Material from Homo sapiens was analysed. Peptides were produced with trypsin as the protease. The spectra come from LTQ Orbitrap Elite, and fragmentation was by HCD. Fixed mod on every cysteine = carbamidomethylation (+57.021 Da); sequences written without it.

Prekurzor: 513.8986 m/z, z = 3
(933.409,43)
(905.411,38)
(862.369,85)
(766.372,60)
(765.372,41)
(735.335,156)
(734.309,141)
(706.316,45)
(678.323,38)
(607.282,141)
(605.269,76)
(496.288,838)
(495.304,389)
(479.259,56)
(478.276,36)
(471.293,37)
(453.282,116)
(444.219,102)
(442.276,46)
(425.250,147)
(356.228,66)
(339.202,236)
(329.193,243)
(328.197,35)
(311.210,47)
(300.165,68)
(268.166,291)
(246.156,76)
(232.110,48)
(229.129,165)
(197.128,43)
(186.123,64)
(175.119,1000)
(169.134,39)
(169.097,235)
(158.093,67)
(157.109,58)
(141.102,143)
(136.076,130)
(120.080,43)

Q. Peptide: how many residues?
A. A total of 14 residues.

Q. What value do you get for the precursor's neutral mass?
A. Mass (neutral) 1538.674 Da, computed as (m/z − 1.00728) × 3.

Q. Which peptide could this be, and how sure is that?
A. FRDGEEAGAYDGPR
Conf.: 99%

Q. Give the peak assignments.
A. y1 175.119, y3 329.193, y7 735.335, b6 734.309, y5 607.282, imm. Y 136.076, y4 444.219, b8 862.369, b5 605.269, y1-NH3 158.093, y1-H2O 157.109, a6 706.316, b9 933.409, imm. F 120.080, a9 905.411, y6 678.323

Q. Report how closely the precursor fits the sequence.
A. m/z calculated: 513.8989. Resulting error: -0.7 ppm.